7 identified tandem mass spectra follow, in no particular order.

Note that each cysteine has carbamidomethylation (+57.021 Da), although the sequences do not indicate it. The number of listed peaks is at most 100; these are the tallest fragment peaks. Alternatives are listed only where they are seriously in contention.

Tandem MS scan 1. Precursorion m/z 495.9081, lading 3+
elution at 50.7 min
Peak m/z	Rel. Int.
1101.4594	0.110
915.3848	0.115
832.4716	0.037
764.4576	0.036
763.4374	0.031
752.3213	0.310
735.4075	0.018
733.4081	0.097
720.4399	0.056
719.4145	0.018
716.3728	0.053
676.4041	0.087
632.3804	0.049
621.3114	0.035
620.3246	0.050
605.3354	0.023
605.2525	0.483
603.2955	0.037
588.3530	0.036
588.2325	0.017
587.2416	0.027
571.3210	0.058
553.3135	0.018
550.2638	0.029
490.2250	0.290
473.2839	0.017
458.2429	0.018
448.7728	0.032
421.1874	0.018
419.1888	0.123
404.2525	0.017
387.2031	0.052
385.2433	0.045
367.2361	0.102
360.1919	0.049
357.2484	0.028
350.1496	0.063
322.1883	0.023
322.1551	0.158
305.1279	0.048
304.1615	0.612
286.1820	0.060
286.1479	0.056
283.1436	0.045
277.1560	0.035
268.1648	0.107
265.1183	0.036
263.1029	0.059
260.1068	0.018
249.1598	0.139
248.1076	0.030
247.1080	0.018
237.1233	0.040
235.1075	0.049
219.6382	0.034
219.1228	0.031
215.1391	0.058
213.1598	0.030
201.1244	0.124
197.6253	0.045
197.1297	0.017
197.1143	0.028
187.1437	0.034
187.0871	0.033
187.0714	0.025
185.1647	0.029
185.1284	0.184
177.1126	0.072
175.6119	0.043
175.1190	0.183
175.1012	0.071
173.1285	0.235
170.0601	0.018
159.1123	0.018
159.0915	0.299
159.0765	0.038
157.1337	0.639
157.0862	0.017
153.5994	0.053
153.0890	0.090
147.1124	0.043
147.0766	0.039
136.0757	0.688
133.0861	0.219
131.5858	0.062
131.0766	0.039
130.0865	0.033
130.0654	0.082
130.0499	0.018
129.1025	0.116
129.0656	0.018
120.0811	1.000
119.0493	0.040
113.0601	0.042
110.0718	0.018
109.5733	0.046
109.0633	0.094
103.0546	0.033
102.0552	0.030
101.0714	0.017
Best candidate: AITVWYFDADER
Confidence in the match: 90%
Close rivals: -
Bond coverage: 9 of 11 | Residues the ladder does not order: A1-I2, T3-V4
Annotation: 102.06 -> immonium E, 120.08 -> immonium F, 136.08 -> immonium Y, 157.13 -> a2, 159.08 -> DA-CO internal, 159.09 -> immonium W, 173.13 -> TV-CO internal, 175.12 -> y1, 185.13 -> b2, 187.07 -> DA internal, 187.14 -> IT-CO internal, 197.13 -> IT-H2O internal, 201.12 -> TV internal, 215.14 -> IT internal, 235.11 -> FD-CO internal, 263.10 -> FD internal, 268.16 -> b3-H2O, 286.15 -> y2-H2O, 304.16 -> y2, 322.16 -> WY-CO internal, 350.15 -> WY internal, 357.25 -> a4, 367.24 -> b4-H2O, 385.24 -> b4, 387.20 -> TVW internal, 419.19 -> y3, 490.23 -> y4, 550.26 -> TVWY internal, 553.31 -> b5-H2O, 571.32 -> b5, 587.24 -> y5-H2O, 605.25 -> y5, 716.37 -> b6-H2O, 752.32 -> y6, 915.38 -> y7, 1101.46 -> y8

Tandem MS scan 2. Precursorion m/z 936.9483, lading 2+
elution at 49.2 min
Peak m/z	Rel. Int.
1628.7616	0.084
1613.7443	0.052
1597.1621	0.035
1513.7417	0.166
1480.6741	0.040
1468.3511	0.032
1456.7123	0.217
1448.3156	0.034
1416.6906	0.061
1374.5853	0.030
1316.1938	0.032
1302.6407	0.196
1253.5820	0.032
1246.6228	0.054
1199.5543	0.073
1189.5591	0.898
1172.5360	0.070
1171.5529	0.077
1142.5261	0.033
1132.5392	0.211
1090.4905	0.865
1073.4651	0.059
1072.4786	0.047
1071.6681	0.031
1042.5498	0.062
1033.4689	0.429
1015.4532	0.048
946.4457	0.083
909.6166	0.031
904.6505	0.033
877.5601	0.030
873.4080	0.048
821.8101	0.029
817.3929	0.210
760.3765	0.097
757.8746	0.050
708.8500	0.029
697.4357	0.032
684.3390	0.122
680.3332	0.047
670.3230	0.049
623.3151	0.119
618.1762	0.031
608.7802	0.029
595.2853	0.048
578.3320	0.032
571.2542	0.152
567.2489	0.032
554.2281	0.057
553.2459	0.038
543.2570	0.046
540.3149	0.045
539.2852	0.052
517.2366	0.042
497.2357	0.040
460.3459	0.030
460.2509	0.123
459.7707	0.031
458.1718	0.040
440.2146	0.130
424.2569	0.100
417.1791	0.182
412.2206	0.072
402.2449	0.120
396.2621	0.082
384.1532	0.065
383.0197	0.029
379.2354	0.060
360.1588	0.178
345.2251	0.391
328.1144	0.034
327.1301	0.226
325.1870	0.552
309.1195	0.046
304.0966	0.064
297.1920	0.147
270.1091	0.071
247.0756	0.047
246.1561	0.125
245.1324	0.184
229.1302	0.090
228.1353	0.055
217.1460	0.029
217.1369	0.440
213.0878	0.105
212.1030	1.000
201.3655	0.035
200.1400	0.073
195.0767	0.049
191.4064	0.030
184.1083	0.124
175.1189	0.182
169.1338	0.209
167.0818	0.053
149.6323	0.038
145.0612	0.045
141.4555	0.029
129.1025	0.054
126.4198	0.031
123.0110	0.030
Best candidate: IMDPNIVGSEHYDVARG
Confidence in the match: 99%
Close rivals: -
Bond coverage: 11 of 16 | Residues the ladder does not order: I1-M2, Y12-D13, V14-G17
Annotation: 145.06 -> GS internal, 184.11 -> PN-CO internal, 200.14 -> NI-CO internal, 212.10 -> PN internal, 213.09 -> DP internal, 217.14 -> a2, 228.14 -> NI internal, 245.13 -> b2, 247.08 -> MD internal, 325.19 -> PNI internal, 327.13 -> DPN internal, 360.16 -> b3, 402.24 -> y4, 424.26 -> PNIV internal, 440.21 -> DPNI internal, 458.17 -> MDPN internal, 517.24 -> y9++, 543.26 -> a5, 553.25 -> b5-H2O, 554.23 -> b5-NH3, 571.25 -> b5, 595.29 -> y11++, 680.33 -> y6, 684.34 -> b6, 708.85 -> y13++, 817.39 -> y7, 946.45 -> y8, 1015.45 -> y9-H2O, 1033.47 -> y9, 1072.48 -> y10-H2O, 1073.47 -> y10-NH3, 1090.49 -> y10, 1171.55 -> y11-H2O, 1172.54 -> y11-NH3, 1189.56 -> y11, 1302.64 -> y12, 1416.69 -> y13, 1513.74 -> y14, 1628.76 -> y15

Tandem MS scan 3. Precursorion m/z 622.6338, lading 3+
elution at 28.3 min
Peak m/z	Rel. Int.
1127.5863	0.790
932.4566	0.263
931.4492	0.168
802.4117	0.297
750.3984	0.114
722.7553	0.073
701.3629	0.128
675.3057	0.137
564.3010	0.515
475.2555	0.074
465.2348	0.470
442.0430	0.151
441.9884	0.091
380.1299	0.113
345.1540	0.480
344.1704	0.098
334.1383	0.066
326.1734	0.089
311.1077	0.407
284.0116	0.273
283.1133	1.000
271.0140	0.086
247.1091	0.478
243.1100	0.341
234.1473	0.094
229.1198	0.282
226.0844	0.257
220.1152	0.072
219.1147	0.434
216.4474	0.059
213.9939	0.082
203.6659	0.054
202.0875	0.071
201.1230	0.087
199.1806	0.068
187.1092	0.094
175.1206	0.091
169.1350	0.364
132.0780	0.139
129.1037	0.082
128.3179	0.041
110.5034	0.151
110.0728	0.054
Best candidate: M(+15.99)YSVNQPVETHVSGSSK
Confidence in the match: 99%
Close rivals: -
Bond coverage: 8 of 16 | Residues the ladder does not order: M1-Y2, S3-Q6, P7-V8, S13-S15, S16-K17
Annotation: 110.07 -> immonium H, 129.10 -> y1-H2O, 187.11 -> SV internal, 201.12 -> VE-CO internal, 229.12 -> VE internal, 234.15 -> y2, 243.11 -> NQ internal, 247.11 -> b2-CH4SO, 283.11 -> a2, 311.11 -> b2, 326.17 -> PVE internal, 380.13 -> b3-H2O, 465.23 -> y5, 564.30 -> y6, 701.36 -> y7, 802.41 -> y8, 931.45 -> y9, 1127.59 -> y11

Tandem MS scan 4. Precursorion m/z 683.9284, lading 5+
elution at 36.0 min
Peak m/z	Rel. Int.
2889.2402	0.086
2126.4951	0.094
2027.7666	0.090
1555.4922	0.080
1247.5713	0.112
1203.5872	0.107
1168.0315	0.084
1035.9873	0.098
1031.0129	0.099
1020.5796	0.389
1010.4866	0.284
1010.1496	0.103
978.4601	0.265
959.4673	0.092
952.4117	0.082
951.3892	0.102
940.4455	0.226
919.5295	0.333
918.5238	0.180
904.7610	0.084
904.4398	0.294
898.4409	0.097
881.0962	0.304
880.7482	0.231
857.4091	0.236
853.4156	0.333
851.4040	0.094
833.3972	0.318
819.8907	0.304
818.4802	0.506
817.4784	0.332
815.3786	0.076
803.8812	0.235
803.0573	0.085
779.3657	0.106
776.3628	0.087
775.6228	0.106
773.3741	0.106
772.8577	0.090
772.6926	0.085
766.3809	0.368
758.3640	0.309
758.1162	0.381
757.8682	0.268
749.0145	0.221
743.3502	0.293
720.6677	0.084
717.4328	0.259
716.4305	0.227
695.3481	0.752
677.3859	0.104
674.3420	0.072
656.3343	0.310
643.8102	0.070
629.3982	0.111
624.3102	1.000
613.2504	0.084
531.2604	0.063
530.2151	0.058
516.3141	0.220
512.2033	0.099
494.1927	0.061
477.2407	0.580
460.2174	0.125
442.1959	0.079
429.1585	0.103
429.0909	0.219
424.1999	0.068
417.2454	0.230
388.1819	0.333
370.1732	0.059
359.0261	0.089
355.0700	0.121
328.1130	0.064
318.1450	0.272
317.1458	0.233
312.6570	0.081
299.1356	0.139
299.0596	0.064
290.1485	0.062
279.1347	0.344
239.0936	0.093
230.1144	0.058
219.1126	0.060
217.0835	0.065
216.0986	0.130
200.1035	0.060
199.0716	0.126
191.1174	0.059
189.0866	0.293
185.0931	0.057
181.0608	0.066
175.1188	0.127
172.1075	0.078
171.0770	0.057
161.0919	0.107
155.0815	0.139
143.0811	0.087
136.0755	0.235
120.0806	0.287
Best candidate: TSQAPGYAAAAALGHHHHPGHVGSYSSAAFNSTR
Confidence in the match: 90%
Close rivals: -
Bond coverage: 14 of 33 | Residues the ladder does not order: T1-S2, P5-Y7, A11-V22, G23-Y25, N31-T33
Annotation: 120.08 -> immonium F, 136.08 -> immonium Y, 161.09 -> a2, 171.08 -> b2-H2O, 175.12 -> y1, 189.09 -> b2, 230.11 -> SAA internal, 290.15 -> AAF internal, 299.14 -> b3-H2O, 312.66 -> y5++, 317.15 -> b3, 318.15 -> PGY internal, 370.17 -> b4-H2O, 388.18 -> b4, 460.22 -> y4-NH3, 477.24 -> y4, 624.31 -> y5, 695.35 -> y6, 766.38 -> y7, 776.36 -> b8, 833.40 -> y24+++, 853.42 -> y8, 880.75 -> y26+++, 904.44 -> y27+++, 940.45 -> y9, 1010.15 -> y30+++, 1010.49 -> y30+++ 13C, 1247.57 -> y12

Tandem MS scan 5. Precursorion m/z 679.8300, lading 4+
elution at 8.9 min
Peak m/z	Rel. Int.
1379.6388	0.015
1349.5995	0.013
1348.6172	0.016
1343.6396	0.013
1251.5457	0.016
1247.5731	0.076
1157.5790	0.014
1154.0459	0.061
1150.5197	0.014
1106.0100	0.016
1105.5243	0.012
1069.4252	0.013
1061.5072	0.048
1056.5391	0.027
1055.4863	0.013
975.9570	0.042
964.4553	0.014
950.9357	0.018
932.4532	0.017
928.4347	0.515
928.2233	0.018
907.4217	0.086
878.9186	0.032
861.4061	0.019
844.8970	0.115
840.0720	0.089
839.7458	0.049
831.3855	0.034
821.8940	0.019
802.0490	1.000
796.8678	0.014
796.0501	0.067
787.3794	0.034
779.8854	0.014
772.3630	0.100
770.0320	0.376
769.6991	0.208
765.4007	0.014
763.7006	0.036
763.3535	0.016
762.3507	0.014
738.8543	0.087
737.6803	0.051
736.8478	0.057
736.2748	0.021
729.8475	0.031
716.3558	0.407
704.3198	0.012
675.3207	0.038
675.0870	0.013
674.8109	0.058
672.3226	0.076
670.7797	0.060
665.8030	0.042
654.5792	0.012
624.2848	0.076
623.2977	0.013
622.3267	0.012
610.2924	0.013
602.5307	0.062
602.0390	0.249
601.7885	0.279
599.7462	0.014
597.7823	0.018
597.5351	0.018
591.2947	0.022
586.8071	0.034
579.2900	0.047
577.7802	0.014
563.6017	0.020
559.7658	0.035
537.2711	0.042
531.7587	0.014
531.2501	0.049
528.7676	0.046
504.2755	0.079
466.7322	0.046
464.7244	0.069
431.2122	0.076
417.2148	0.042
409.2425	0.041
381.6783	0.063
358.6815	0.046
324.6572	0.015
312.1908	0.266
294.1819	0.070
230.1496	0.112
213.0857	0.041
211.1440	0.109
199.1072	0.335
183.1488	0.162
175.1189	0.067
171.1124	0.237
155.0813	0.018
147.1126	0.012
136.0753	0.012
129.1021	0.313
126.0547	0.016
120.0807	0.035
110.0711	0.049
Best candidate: TPLPPTSAHGNVAEGETKPDPDVTER selected as M+1
Confidence in the match: 90%
Close rivals: -
Bond coverage: 18 of 25 | Residues the ladder does not order: T1-P2, T6-A8, G15-E16, P21-D22, V23-E25
Annotation: 110.07 -> immonium H, 171.11 -> a2, 175.12 -> y1, 183.15 -> PL-CO internal, 199.11 -> b2, 211.14 -> PL internal, 213.09 -> PD internal, 230.15 -> TK internal, 294.18 -> b3-H2O, 312.19 -> b3, 358.68 -> y6++, 409.24 -> b4, 464.72 -> y8++, 504.28 -> y4, 528.77 -> y9++, 537.27 -> b11++, 579.29 -> y10++, 586.81 -> b12++, 601.79 -> y23++++, 602.04 -> y23++++ 13C, 622.33 -> b13++, 672.32 -> y12++, 675.09 -> precursor-H2O++++, 675.32 -> precursor-NH3++++, 716.36 -> y6, 736.85 -> y13++, 763.35 -> y14-H2O++, 769.70 -> y22+++, 770.03 -> y22+++ 13C, 772.36 -> y14++, 779.89 -> b16++, 802.05 -> y23+++, 821.89 -> y15++, 831.39 -> y7, 839.75 -> y24+++, 878.92 -> y16++, 907.42 -> y17++, 928.43 -> y8, 975.96 -> y18++, 1056.54 -> y9, 1105.52 -> y21++, 1154.05 -> y22++, 1157.58 -> y10, 1343.64 -> y12

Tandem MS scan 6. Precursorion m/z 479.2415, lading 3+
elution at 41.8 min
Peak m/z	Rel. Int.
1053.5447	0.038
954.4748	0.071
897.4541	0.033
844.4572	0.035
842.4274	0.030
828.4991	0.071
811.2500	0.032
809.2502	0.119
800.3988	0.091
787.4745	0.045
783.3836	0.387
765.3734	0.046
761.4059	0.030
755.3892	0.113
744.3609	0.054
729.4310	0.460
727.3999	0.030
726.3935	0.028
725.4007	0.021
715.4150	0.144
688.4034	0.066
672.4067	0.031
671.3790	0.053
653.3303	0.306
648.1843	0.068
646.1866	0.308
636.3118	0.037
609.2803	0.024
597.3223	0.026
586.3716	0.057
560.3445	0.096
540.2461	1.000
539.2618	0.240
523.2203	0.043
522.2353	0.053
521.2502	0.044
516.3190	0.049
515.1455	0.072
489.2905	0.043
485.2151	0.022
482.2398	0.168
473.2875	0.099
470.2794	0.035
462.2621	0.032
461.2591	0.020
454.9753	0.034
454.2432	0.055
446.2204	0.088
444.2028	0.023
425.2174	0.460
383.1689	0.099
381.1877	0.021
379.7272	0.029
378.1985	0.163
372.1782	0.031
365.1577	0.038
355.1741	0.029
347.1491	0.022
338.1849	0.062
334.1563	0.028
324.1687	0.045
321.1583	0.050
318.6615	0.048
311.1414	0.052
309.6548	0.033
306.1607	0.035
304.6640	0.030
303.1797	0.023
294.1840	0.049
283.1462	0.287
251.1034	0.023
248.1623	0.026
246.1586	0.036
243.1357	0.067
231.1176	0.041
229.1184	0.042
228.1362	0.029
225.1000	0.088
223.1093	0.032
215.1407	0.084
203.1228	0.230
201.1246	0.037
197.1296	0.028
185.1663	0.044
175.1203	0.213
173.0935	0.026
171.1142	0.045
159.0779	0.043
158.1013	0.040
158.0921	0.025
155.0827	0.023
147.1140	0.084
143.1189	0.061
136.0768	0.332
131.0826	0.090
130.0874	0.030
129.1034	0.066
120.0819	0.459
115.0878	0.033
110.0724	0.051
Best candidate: SASHVGPFIDSYR
Confidence in the match: 99%
Close rivals: -
Bond coverage: 10 of 12 | Residues the ladder does not order: S1-A2, S3-H4
Annotation: 110.07 -> immonium H, 120.08 -> immonium F, 131.08 -> a2, 136.08 -> immonium Y, 155.08 -> GP internal, 158.09 -> y1-NH3, 159.08 -> b2, 175.12 -> y1, 201.12 -> ID-CO internal, 223.11 -> SY-CO internal, 225.10 -> SH internal, 229.12 -> ID internal, 251.10 -> SY internal, 306.16 -> SHV-H2O internal, 309.65 -> b7-H2O++, 318.66 -> b7++, 321.16 -> y2-NH3, 324.17 -> SHV internal, 338.18 -> y2, 355.17 -> a4, 365.16 -> b4-H2O, 383.17 -> b4, 425.22 -> y3, 454.24 -> a5, 482.24 -> b5, 521.25 -> b6-H2O, 522.24 -> y4-H2O, 523.22 -> y4-NH3, 539.26 -> b6, 540.25 -> y4, 636.31 -> b7, 653.33 -> y5, 755.39 -> a8, 765.37 -> b8-H2O, 783.38 -> b8, 800.40 -> y6, 897.45 -> y7, 954.47 -> y8, 1053.54 -> y9

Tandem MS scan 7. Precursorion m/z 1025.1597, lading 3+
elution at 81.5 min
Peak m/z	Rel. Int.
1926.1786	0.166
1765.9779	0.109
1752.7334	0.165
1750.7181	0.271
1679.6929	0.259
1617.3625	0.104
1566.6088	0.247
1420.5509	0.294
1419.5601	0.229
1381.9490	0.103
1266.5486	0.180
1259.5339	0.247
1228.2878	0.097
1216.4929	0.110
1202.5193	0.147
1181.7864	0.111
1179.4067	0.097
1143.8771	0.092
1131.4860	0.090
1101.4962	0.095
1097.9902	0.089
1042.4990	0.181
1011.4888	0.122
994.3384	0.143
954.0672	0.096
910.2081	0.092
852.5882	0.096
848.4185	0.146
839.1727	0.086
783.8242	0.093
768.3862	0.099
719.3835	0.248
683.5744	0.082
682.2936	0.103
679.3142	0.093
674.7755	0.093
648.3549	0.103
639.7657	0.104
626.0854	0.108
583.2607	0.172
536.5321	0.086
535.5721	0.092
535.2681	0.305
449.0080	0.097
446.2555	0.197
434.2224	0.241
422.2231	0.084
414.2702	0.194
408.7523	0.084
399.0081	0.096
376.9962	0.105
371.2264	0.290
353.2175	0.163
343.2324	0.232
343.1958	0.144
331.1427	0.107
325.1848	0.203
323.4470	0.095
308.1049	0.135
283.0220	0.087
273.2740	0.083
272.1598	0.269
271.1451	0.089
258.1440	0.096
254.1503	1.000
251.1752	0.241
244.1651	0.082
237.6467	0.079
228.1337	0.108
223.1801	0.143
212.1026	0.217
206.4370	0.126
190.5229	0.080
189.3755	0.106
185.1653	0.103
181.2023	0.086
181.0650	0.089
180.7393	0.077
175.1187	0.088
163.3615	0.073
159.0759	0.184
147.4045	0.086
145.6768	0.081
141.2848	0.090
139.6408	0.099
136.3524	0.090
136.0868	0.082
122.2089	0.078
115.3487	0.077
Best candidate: ASLVATGLCFFGVALFCGCGHEALTGTEK
Confidence in the match: 90%
Close rivals: -
Bond coverage: 11 of 28 | Residues the ladder does not order: A1-S2, A5-L15, F16-G18, G20-H21, G26-K29
Annotation: 159.08 -> b2, 228.13 -> GVA internal, 244.17 -> a3, 254.15 -> b3-H2O, 258.14 -> y2-H2O, 272.16 -> b3, 331.14 -> GLC internal, 343.20 -> ATGL internal, 343.23 -> a4, 353.22 -> b4-H2O, 371.23 -> b4, 434.22 -> y4, 535.27 -> y5, 648.35 -> y6, 719.38 -> y7, 783.82 -> y14++, 848.42 -> y8, 1042.50 -> y10, 1202.52 -> y11

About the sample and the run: Material from Homo sapiens was analysed. How were the ions fragmented? By HCD.